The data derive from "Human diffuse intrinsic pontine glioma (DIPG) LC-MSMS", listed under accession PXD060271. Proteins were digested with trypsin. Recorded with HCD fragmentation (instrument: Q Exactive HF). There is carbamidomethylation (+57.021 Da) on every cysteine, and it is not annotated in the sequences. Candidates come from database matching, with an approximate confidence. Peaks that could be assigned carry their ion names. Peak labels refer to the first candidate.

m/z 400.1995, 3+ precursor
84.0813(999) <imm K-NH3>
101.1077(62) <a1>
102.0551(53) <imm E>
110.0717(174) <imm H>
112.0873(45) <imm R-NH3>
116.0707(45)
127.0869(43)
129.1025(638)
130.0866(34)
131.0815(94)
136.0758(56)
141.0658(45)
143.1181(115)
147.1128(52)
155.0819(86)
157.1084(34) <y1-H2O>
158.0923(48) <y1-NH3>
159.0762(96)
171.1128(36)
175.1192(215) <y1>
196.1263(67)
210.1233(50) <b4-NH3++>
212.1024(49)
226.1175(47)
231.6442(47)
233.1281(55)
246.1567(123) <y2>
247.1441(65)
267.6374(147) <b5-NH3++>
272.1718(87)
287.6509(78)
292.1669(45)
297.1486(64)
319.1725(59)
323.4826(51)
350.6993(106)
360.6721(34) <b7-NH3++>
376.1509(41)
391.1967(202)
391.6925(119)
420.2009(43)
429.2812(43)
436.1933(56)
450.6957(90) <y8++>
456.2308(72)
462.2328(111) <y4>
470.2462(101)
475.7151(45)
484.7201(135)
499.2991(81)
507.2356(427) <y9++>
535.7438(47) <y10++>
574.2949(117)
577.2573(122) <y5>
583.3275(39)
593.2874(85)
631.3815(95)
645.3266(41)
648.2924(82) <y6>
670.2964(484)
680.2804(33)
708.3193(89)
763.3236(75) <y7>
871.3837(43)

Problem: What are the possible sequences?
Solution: KGIHDADSEAR
Assignment confidence: high

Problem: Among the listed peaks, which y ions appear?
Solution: y1, y2, y4, y5, y6, y7, y8, y9 and y10.

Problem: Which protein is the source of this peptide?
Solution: CLIP-associating protein 1 (CLASP1, Q7Z460), residues 493 to 503.